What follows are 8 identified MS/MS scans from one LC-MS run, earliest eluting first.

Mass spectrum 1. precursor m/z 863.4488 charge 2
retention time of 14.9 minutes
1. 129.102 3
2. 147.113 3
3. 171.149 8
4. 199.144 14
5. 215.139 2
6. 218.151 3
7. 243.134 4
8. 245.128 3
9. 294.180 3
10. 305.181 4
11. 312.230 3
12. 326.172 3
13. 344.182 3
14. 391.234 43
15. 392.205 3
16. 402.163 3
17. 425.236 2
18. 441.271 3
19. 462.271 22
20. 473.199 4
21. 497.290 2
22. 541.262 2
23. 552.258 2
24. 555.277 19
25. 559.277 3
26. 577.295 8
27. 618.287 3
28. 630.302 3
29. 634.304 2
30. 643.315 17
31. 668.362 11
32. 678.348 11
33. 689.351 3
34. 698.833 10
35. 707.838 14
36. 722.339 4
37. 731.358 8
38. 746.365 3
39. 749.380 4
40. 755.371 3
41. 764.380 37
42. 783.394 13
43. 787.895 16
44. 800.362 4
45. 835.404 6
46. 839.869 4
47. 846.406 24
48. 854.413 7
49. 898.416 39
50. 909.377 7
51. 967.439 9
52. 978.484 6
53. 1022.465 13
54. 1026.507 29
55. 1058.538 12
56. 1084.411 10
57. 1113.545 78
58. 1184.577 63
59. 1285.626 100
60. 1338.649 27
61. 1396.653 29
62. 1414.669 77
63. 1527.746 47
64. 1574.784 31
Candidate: VVIETASKDDIYSSAK
Probability correct: 0.99
PTMs: none; Bonds covered: 13 of 15; Source protein: RNA helicase (PPAR00522_LOCUS22734, A0A7S0YU80)
Fragment matches: 129.102 y(1)-H2O, 147.113 y(1), 171.149 a(2), 199.144 b(2), 215.139 IE-CO internal, 218.151 y(2), 243.134 IE internal, 305.181 y(3), 312.230 b(3), 326.172 IET-H2O internal, 344.182 IET internal, 441.271 b(4), 555.277 y(5), 643.315 y(12)^2, 668.362 y(6), 698.833 y(13)-H2O^2, 707.838 y(13)^2, 746.365 b(14)-NH3^2, 755.371 y(14)-H2O^2, 764.380 y(14)^2, 783.394 y(7), 898.416 y(8), 1026.507 y(9), 1058.538 b(10), 1113.545 y(10), 1184.577 y(11), 1285.626 y(12), 1396.653 y(13)-H2O, 1414.669 y(13), 1527.746 y(14)

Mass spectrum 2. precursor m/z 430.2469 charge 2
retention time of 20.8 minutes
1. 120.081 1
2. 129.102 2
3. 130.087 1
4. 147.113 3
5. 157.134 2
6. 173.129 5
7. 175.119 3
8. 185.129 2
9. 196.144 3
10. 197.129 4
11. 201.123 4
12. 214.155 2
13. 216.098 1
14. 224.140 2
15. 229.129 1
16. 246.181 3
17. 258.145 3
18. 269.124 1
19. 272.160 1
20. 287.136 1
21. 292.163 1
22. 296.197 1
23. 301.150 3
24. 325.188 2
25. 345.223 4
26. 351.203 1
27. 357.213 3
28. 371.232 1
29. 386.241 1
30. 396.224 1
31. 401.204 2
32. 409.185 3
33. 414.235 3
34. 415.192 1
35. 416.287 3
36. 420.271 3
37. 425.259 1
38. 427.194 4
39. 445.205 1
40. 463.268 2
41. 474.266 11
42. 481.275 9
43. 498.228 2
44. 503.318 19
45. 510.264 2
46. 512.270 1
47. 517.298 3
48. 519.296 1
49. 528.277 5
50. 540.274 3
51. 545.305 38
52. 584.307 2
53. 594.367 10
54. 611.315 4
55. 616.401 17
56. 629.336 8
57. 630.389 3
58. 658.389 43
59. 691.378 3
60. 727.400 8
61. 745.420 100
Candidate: IASAANTIV
Probability correct: 0.90
PTMs: none; Bonds covered: 5 of 8; Source protein: 60S ribosomal protein L23 (PPAR00522_LOCUS13739, A0A7S0YIV3)
Fragment matches: 157.134 a(2), 185.129 b(2), 272.160 b(3), 325.188 b(4)-H2O, 386.241 a(5), 396.224 b(5)-H2O, 414.235 b(5), 510.264 b(6)-H2O, 517.298 y(5), 528.277 b(6), 611.315 b(7)-H2O

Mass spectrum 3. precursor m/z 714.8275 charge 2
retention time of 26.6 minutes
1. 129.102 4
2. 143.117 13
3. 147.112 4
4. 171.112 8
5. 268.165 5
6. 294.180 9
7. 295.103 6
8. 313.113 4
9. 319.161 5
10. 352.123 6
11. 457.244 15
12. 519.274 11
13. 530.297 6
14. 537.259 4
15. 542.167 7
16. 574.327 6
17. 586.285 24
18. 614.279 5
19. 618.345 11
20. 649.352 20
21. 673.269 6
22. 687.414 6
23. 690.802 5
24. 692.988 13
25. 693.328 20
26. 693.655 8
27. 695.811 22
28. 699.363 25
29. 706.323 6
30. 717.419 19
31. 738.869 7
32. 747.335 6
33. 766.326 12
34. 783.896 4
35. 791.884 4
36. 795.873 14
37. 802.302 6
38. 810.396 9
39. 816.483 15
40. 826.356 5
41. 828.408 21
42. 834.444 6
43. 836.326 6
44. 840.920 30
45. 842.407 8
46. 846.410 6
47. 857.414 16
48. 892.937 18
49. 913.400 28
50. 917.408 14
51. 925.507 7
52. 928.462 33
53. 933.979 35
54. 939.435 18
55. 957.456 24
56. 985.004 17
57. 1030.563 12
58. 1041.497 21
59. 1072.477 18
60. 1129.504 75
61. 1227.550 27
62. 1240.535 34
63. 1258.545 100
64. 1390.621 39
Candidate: AVEGDEEIEYFK
Probability correct: 0.99
PTMs: none; Bonds covered: 10 of 11; Source protein: XRRM domain-containing protein (PPAR00522_LOCUS3562, A0A6U0U6J6)
Fragment matches: 129.102 y(1)-H2O, 143.117 a(2), 147.112 y(1), 171.112 b(2), 294.180 y(2), 457.244 y(3), 586.285 y(4), 699.363 y(5), 810.396 y(6)-H2O, 828.408 y(6), 939.435 y(7)-H2O, 957.456 y(7), 1072.477 y(8), 1129.504 y(9), 1240.535 y(10)-H2O, 1258.545 y(10)

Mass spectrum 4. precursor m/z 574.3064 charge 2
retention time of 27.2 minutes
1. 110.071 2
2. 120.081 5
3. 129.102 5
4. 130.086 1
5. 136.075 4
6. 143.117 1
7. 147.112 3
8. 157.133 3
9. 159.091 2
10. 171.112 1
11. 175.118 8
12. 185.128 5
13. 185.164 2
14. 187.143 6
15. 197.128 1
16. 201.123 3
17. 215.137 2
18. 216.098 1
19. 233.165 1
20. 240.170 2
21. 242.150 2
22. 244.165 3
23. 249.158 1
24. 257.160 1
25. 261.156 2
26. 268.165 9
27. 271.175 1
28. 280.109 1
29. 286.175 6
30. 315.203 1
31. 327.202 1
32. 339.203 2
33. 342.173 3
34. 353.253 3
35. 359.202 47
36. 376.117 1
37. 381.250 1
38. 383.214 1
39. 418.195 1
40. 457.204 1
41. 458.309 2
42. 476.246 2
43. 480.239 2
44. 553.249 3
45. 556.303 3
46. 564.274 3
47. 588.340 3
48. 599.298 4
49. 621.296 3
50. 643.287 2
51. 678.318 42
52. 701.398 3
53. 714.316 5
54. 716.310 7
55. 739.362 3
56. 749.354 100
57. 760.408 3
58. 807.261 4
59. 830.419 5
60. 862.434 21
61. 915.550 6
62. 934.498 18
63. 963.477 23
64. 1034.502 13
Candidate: LATIAGFDPSR
Probability correct: 0.99
PTMs: none; Bonds covered: 7 of 10; Source protein: diaminopimelate decarboxylase (PPAR00522_LOCUS563, A0A7S0UMD3)
Fragment matches: 120.081 immonium F, 157.133 a(2), 175.118 y(1), 185.128 b(2), 187.143 TI-CO internal, 197.128 TI-H2O internal, 215.137 TI internal, 242.150 IAG internal, 268.165 b(3)-H2O, 286.175 b(3), 342.173 y(3)-NH3, 359.202 y(3), 381.250 b(4)-H2O, 457.204 y(4)-NH3, 621.296 y(5), 678.318 y(6), 749.354 y(7), 862.434 y(8), 963.477 y(9)

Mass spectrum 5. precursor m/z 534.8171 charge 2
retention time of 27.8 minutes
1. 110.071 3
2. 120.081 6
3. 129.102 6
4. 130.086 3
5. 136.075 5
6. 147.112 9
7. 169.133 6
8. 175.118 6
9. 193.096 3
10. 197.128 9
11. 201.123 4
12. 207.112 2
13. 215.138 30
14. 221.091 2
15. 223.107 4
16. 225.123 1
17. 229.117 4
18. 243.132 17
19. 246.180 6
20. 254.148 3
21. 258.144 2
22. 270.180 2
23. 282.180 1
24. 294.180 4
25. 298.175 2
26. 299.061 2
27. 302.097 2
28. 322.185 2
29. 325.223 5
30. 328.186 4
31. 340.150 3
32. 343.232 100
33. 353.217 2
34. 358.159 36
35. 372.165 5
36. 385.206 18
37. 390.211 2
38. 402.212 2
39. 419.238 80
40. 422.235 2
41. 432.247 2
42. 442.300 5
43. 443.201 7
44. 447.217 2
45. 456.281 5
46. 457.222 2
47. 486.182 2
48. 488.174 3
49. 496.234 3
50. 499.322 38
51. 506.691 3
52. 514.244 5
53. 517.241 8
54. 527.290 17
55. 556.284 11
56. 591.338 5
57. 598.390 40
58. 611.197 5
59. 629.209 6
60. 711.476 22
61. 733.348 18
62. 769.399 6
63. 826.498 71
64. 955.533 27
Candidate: LEDLVGVPVK
Probability correct: 0.99
PTMs: none; Bonds covered: 9 of 9; Source protein: Adenylosuccinate synthetase (A6XGV9)
Fragment matches: 129.102 y(1)-H2O, 130.086 y(1)-NH3, 147.112 y(1), 169.133 VP-CO internal, 197.128 VP internal, 201.123 DL-CO internal, 215.138 a(2), 225.123 b(2)-H2O, 229.117 DL internal, 243.132 b(2), 246.180 y(2), 254.148 GVP internal, 270.180 LVG internal, 325.223 y(3)-H2O, 328.186 DLV internal, 340.150 b(3)-H2O, 343.232 y(3), 353.217 VGVP internal, 358.159 b(3), 385.206 DLVG internal, 442.300 y(4), 499.322 y(5), 598.390 y(6), 711.476 y(7), 826.498 y(8), 955.533 y(9)

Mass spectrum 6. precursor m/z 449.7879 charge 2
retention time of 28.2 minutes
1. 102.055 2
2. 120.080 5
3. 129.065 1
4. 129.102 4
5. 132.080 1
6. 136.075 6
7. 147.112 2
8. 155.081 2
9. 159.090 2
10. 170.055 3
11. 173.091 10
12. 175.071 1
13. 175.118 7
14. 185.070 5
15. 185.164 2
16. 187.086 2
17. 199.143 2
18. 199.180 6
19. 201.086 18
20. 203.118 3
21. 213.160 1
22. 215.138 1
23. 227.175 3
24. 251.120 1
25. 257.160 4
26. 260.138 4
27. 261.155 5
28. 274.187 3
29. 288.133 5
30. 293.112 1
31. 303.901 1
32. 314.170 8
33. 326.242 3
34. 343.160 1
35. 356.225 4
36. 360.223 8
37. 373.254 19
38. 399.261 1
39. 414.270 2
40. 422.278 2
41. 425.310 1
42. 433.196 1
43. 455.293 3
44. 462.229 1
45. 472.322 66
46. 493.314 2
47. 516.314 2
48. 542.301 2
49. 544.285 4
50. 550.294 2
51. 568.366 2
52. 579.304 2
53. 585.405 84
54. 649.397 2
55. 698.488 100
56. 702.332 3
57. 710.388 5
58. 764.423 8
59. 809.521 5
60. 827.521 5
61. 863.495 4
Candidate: AELLVVVR
Probability correct: 0.99
PTMs: none; Bonds covered: 7 of 7; Source protein: Uncharacterized protein (PPAR00522_LOCUS11348, A0A7S0UYM3)
Fragment matches: 102.055 immonium E, 173.091 a(2), 175.118 y(1), 185.164 LV-CO internal, 199.143 VV internal, 199.180 LL-CO internal, 201.086 b(2), 213.160 LV internal, 227.175 LL internal, 257.160 y(2)-NH3, 274.187 y(2), 314.170 b(3), 326.242 LLV internal, 356.225 y(3)-NH3, 373.254 y(3), 414.270 y(7)^2, 425.310 LLVV internal, 455.293 y(4)-NH3, 472.322 y(4), 585.405 y(5), 698.488 y(6), 809.521 y(7)-H2O

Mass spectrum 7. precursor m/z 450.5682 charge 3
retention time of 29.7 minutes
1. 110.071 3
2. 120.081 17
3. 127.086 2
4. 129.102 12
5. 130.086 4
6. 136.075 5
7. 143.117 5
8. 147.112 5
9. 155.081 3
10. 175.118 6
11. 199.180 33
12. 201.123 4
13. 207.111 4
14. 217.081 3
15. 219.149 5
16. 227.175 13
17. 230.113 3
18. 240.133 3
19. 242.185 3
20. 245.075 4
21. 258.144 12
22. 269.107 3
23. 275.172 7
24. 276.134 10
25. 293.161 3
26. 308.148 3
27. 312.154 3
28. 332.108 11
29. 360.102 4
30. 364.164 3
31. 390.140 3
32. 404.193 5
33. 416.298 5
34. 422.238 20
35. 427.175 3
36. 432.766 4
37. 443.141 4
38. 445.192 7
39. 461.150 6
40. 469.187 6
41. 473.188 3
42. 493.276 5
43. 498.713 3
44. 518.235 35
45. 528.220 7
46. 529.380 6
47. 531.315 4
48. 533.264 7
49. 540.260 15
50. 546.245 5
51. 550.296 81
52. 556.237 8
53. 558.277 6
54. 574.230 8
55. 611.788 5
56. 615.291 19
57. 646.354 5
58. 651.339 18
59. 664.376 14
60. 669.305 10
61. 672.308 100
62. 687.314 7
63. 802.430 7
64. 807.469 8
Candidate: LLTDDEIGAFQK
Probability correct: 0.99
PTMs: none; Bonds covered: 8 of 11; Source protein: Isocitrate lyase (PPAR00522_LOCUS6381, A0A7S0YDB3)
Fragment matches: 120.081 immonium F, 129.102 y(1)-H2O, 130.086 y(1)-NH3, 147.112 y(1), 199.180 a(2), 227.175 b(2), 258.144 y(2)-NH3, 275.172 y(2), 276.134 GAF internal, 332.108 TDD internal, 360.102 DDE internal, 404.193 GAFQ internal, 422.238 y(3), 445.192 LTDD internal, 461.150 TDDE internal, 473.188 DDEI internal, 493.276 y(4), 540.260 b(5)-H2O, 550.296 y(5), 558.277 b(5), 646.354 y(6)-NH3, 669.305 b(6)-H2O, 687.314 b(6)

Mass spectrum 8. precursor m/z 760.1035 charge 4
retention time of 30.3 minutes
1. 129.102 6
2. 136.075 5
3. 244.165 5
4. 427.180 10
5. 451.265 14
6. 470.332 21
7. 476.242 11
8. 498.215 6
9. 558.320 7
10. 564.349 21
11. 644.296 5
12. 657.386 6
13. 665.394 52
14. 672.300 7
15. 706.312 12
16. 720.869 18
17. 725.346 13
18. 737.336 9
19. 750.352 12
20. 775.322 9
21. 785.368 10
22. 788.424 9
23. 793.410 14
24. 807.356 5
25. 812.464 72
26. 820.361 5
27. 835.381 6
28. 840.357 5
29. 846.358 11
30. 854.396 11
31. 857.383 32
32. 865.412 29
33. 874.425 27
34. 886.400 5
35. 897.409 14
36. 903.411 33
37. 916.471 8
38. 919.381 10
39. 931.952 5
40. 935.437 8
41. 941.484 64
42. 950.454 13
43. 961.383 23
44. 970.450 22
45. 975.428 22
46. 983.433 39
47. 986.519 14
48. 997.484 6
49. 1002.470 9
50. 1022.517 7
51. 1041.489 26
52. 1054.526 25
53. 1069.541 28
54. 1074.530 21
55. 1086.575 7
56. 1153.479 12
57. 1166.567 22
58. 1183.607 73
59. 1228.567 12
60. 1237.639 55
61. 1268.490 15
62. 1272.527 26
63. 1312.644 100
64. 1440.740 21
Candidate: ESLDAAREESSDSGYKENQEFTLYIR
Probability correct: 0.90
PTMs: none; Bonds covered: 10 of 25; Source protein: Uncharacterized protein (PPAR00522_LOCUS5921, A0A7S0YCV1)
Fragment matches: 136.075 immonium Y, 427.180 b(4)-H2O, 451.265 y(3), 498.215 b(5)-H2O, 564.349 y(4), 665.394 y(5), 720.869 y(11)^2, 725.346 b(7)-H2O, 793.410 y(12)-H2O^2, 812.464 y(6), 854.396 b(8)-H2O, 865.412 y(14)-H2O^2, 874.425 y(14)^2, 903.411 y(23)^3, 919.381 b(17)-NH3^2, 931.952 y(15)^2, 983.433 b(9)-H2O, 1166.567 y(9)-NH3, 1183.607 y(9), 1272.527 b(12)-H2O, 1312.644 y(10), 1440.740 y(11)

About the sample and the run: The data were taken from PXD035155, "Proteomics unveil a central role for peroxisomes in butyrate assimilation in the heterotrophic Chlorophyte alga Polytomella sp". Organism(s): Polytomella sp. SAG 198.80. The study asks which metabolic pathways let the non-photosynthetic green alga Polytomella sp. assimilate butyrate, a volatile fatty acid found in dark fermentation effluents. Cells were grown on acetate or butyrate at 1 gC/L, sampled in exponential phase and compared by label-free quantitative proteomics, with three biological replicates per carbon source. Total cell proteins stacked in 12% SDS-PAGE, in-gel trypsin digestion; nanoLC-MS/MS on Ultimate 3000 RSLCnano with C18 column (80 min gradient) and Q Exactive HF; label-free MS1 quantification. Recorded for this sample: strain: SAG 198.80; material: cells; medium: HBP medium with butyrate (1 gC/L); time: exponential growth phase. The sample was digested using trypsin. Spectra were acquired on Q Exactive HF.